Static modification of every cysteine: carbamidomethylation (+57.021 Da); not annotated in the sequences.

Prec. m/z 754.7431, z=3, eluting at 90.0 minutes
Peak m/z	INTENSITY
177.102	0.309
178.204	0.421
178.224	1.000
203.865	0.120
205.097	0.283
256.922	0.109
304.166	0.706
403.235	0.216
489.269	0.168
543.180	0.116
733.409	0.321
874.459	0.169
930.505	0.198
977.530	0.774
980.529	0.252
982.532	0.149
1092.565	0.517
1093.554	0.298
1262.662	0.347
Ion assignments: 733.409 -> y(7) | 977.530 -> y(9) | 489.269 -> y(9)++ | 1092.565 -> y(10) | 1262.662 -> y(12) | 930.505 -> y(16)++ | 205.097 -> b(2) | 304.166 -> b(3) | 403.235 -> b(4) | 177.102 -> a(2)
Shortlist: {"GFVVINQK[GG]GIDPFSLDSLAK": "probable, 90%"}
Chemical formula: C103H164N26O31
Monoisotopic mass: 2261.2056 Da
Backbone bonds with an ion: 7 of 19
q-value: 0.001
Taxon: Homo sapiens
Order not shown by the fragments: G1-F2, I5-K8, G9-I10, P12-F13, S14-K20

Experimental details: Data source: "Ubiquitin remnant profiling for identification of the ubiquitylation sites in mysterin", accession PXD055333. Source species: Homo sapiens. Experimental condition: strain: HEK293T; material: cells; extract: K-ε-GG ubiquitin remnant peptide enrichment. The protease here was trypsin. Note that the data were acquired on Orbitrap Fusion Lumos with HCD fragmentation.